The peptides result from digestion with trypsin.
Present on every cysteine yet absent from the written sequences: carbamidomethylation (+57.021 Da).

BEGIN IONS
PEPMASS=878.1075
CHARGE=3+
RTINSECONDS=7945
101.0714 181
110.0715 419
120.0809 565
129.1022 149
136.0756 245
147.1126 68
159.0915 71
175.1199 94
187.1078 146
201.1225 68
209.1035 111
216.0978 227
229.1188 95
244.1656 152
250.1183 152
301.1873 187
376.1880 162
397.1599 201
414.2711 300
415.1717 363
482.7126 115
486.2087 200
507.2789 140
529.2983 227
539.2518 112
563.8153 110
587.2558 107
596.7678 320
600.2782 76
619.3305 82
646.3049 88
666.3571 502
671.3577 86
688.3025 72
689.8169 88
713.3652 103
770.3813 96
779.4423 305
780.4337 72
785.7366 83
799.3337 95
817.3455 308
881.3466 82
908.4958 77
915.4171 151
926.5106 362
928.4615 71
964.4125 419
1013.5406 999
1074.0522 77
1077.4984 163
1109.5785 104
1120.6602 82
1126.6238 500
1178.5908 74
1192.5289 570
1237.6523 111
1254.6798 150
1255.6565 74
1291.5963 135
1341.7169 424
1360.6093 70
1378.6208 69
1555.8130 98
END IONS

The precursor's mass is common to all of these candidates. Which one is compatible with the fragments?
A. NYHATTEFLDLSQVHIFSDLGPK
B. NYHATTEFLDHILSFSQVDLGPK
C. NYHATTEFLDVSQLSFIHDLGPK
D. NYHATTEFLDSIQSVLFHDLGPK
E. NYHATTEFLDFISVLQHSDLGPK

C
How many b and y ions match? 22 for A, 20 for B, 33 for C, 22 for D and 20 for E.

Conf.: very strong
Peak identities:
* 1013.54 = y9
* 1192.53 = b10
* 120.08 = immonium F
* 666.36 = y6
* 1126.62 = y10
* 1341.72 = y12
* 964.41 = b8
* 110.07 = immonium H
* 415.17 = b3
* 926.51 = y8
* 596.77 = b10 2+
* 817.35 = b7
* 779.44 = y7
* 414.27 = y4
* 136.08 = immonium Y
* 216.10 = int SQ
* 529.30 = y5
* 397.16 = b3-H2O
* 486.21 = b4
* 301.19 = y3
* 101.07 = immonium Q
* 1077.50 = b9
* 376.19 = int FLD
* 250.12 = a2
* 244.17 = y2
* 1254.68 = y11
* 129.10 = y1-H2O
* 187.11 = int VS
* 507.28 = y9 2+
* 1291.60 = b11
* 482.71 = b8 2+
* 539.25 = b9 2+
* 209.10 = int HA
* 1237.65 = y11-NH3
* 563.82 = y10 2+
* 587.26 = b5
* 1109.58 = y20 2+
* 1555.81 = y14
* 229.12 = int LD
* 799.33 = b7-H2O
* 646.30 = b11 2+
* 689.82 = b12 2+
* 671.36 = y12 2+
* 785.74 = y21 3+
* 619.33 = y11-NH3 2+
* 1074.05 = y19 2+
* 688.30 = b6
* 1360.61 = b12-H2O
* 1378.62 = b12
* 147.11 = y1
* 201.12 = int LS